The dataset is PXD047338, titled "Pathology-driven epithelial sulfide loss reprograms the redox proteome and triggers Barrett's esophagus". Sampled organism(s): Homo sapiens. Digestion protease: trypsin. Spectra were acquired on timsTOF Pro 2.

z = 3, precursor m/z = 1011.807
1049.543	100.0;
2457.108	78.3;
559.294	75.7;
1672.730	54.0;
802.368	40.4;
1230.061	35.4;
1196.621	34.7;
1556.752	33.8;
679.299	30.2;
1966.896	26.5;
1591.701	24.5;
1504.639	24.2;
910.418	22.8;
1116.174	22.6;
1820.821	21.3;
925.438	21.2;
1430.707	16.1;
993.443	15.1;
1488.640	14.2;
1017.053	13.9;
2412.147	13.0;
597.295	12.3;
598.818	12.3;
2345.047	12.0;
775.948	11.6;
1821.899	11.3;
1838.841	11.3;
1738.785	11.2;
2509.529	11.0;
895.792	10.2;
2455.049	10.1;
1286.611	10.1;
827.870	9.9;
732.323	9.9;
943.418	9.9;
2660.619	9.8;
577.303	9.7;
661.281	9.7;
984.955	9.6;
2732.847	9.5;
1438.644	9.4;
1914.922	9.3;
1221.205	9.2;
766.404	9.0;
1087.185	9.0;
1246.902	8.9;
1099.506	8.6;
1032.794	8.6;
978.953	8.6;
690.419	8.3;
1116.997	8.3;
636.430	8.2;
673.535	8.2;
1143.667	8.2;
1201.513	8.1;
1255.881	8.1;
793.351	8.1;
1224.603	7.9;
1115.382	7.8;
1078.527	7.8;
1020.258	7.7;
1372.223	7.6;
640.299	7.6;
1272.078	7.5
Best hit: SSPRPDGVEDSTEFVSFFPDFLW[Oxidation]TVR
Confidence: long shot
Runners-up: -
Observed mass: 3032.399 Da
Fragment annotation: y8 = 1049.543 | b22 = 2457.108 | y4-H2O = 559.294 | b16-H2O = 1672.730 | b15^2+ = 802.368 | y9 = 1196.621 | b13^2+ = 679.299 | b18-H2O = 1966.896 | b14 = 1504.639 | b17-H2O^2+ = 910.418 | b17-NH3 = 1820.821 | b9 = 925.438 | y11 = 1430.707 | y9^2+ = 598.818 | y4 = 577.303 | b15-H2O^2+ = 793.351 | b6 = 640.299